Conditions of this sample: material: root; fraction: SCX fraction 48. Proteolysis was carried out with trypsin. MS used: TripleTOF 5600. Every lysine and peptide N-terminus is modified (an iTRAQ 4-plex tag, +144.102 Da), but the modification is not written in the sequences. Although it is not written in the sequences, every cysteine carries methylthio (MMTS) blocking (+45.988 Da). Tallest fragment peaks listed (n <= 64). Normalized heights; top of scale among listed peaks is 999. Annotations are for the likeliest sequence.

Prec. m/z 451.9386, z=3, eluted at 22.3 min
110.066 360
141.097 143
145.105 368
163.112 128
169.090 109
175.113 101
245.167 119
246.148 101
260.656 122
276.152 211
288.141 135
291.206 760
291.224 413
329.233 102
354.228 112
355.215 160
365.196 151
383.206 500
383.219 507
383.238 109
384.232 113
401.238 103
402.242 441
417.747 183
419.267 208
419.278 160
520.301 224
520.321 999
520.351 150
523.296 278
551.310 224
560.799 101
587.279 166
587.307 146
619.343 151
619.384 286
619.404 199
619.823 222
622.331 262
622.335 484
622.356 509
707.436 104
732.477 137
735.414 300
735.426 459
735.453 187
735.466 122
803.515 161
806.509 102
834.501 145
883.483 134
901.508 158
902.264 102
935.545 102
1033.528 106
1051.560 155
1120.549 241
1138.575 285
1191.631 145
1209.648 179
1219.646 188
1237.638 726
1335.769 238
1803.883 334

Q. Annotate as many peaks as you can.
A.
- y2, 419.278
- y3, 520.321
- y4, 619.384
- y5, 732.477
- y6, 803.515
- b2, 383.219
- b4, 551.310
- b4++, 276.152
- b5, 622.335
- b6, 735.426
- b7, 834.501
- b7++, 417.747
- b8, 935.545
- y2-NH3, 402.242
- b9-H2O++, 523.296
- a2, 355.215
- a6, 707.436

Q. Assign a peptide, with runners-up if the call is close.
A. THPAALVTQK - very high, 99%

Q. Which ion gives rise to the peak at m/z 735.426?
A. For m/z 735.426, the assignment is b6: the first 6 residues (THPAAL), charge 1+.